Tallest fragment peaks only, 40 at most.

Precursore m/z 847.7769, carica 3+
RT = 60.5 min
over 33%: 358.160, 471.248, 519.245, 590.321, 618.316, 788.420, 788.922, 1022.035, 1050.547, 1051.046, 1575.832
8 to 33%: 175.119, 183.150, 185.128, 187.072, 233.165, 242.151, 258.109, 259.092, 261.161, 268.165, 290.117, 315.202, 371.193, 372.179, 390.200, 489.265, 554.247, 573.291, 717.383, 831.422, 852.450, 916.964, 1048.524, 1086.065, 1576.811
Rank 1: ALGEAGPLEGAPLGVKDLFC(+57.02)TNGVR
Probability: 90%
Next best: none in contention
Modifications: carbamidomethylation on C20
Theoretical neutral mass: 2540.3057 Da
Precursor mass error: +1.2 ppm
Matched intensity: 42%
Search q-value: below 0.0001
Source protein: Glutamyl-tRNA(Gln) amidotransferase subunit A (gatA, B8GZJ5)
Taxon: Caulobacter vibrioides
Measured neutral mass: 2540.309 Da
Fragment matches: 175.12 = y1, 852.45 = y16^2+, 916.96 = y17^2+, 1022.04 = y19^2+, 1050.55 = y20^2+, 1086.07 = y21^2+, 185.13 = b2, 242.15 = b3, 371.19 = b4, 1575.83 = b17, 788.42 = b17^2+, 258.11 = internal GEA, 268.17 = internal GPL, 788.92 = b17^2+ M+1, 1051.05 = y20^2+ M+1

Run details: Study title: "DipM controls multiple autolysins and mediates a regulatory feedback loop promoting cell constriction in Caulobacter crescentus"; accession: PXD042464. The biological source of the sample is Caulobacter vibrioides. Sample details: strain: NA1000 derivative; material: cells; extract: anti-FLAG co-immunoprecipitation after formaldehyde crosslinking. For digestion, trypsin was used. Spectra from Q Exactive Plus, fragmentation method HCD.